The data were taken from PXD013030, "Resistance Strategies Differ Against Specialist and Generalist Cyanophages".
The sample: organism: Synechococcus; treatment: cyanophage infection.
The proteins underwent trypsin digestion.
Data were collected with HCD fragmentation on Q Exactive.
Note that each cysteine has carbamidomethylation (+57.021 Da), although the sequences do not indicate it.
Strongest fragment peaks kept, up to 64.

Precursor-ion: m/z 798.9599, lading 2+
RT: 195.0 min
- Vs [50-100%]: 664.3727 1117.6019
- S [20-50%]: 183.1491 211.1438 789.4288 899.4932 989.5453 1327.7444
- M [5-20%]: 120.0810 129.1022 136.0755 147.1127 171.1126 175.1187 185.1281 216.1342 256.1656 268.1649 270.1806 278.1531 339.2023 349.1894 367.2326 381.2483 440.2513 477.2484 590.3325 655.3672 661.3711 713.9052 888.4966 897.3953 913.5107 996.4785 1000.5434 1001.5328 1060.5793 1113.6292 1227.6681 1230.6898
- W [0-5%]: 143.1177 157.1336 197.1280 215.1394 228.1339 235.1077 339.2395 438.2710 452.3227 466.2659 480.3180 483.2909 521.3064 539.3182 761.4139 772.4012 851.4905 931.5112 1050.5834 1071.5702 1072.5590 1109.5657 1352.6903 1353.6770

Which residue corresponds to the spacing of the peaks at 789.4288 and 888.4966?
Delta = 99.0678; match: valine (V) (residue mass 99.0684).

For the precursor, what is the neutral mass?
In daltons, 1595.905, from (m/z − 1.00728) × 2.

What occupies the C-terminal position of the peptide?
Lysine (K)

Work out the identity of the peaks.
129.10 → y1-18
143.12 → a2
147.11 → y1
157.13 → int AI-28
171.11 → b2
183.15 → int PI-28
185.13 → int AI
197.13 → int VP
211.14 → int PI
228.13 → int VQ
268.16 → int PIG
270.18 → b3
278.15 → y2
339.20 → int PIGA
339.24 → a4
349.19 → y3
367.23 → b4
440.25 → int PIGAT
452.32 → a5
477.25 → y4
480.32 → b5
539.32 → int PIGATV
590.33 → y5
655.37 → y13-18^2
661.37 → y6
664.37 → y13^2
713.91 → y14^2
772.40 → y7-17
789.43 → y7
888.50 → y8
989.55 → y9
1060.58 → y10
1117.60 → y11
1230.69 → y12
1327.74 → y13

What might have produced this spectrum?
{"LGVPIGATVQAIQAMK": "99%"}

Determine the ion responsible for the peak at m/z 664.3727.
The identity of the m/z 664.3727 peak is y13^2: the last 13 residues (PIGATVQAIQAMK), charge 2+.